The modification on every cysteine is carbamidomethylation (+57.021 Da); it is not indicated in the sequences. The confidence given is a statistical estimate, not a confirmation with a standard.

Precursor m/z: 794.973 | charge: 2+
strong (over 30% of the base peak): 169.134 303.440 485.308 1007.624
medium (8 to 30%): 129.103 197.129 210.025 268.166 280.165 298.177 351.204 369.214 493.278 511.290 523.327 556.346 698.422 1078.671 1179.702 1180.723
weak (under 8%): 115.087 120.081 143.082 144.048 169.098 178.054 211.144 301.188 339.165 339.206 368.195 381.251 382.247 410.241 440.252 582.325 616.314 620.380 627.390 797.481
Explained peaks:
y11+	1007.624
y5+	485.308
int(PV-CO)	169.134
int(PVT-H2O)	280.165
y13+	1179.702
int(PVT)	298.177
y1-H2O+	129.103
y6+	556.346
int(PV)	197.129
y8+	698.422
int(APVT)	369.214
int(PLVAAA)	523.327
b6+	511.290
b6-H2O+	493.278
y12+	1078.671
int(APV)	268.166
int(APLV)	381.251
y9+	797.481
b2+	143.082
int(PL)	211.144
int(AAPV)	339.206
int(AP)	169.098
b5+	410.241
y7+	627.390
b7+	582.325
a2+	115.087
a5+	382.247
Leading candidate: AAAPVTAPLVAAAPVAAK
Confidence in the match: firm, 99%
Runners-up: none close
Share of listed intensity explained: 77%
Backbone bonds with an ion: 9 of 17
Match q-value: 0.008
Neutral mass: 1587.931 Da
Residues the ladder does not order: A3-V5, P8-L9, P14-K18

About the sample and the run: Taxon: Drosophila virilis. Experimental condition: treatment: FLAG pull-down of MSL2vir-FLAG; extract: anti-FLAG affinity purification, on-bead tryptic digest. The peptides result from digestion with trypsin. These are HCD spectra acquired on Q Exactive HF.